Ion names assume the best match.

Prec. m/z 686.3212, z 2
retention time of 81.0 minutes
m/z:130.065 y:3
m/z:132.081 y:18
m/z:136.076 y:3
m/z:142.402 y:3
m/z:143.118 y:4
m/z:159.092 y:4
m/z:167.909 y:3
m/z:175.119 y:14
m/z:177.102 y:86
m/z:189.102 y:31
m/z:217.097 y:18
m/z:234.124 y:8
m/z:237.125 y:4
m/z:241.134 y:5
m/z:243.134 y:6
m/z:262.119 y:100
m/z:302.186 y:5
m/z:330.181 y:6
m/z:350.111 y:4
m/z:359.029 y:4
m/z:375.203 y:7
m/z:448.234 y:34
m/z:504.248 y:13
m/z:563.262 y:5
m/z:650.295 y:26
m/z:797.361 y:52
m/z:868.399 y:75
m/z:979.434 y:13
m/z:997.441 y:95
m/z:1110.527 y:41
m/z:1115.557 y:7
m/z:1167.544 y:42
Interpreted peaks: y1 +R at 175.119, y3 +C[+57.0215]L at 448.234, y4 +D at 563.262, y5 +S at 650.295, y6 +F at 797.361, y7 +A at 868.399, y8 +E at 997.441, y9 +I at 1110.527, y10 +G at 1167.544, b2 +[+57.0215]-FG at 262.119, b3 +I at 375.203, b4 +E at 504.248, y8-H2O at 979.434, a1 at 177.102, a2 at 234.124, int IE at 243.134
Shortlist:
  [+57.0215]-FGIEAFSDC[+57.0215]LR (prob. 0.85)
Mods: carbamidomethylation on the N-terminus and carbamidomethylation on C9
Formula: C60H90N16O19S
Calculated mass: 1370.6289 Da
Precursor mass error: -0.8 ppm
Share of listed intensity explained: 83%
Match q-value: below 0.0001

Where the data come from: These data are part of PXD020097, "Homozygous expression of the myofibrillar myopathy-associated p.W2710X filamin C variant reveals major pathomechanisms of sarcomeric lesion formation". Taxon: Mus musculus. Conditions of this sample: material: soleus muscle fiber sarcoplasm, laser-microdissected; extract: tryptic digest. Digestion protease: trypsin. Spectra were acquired on Q Exactive.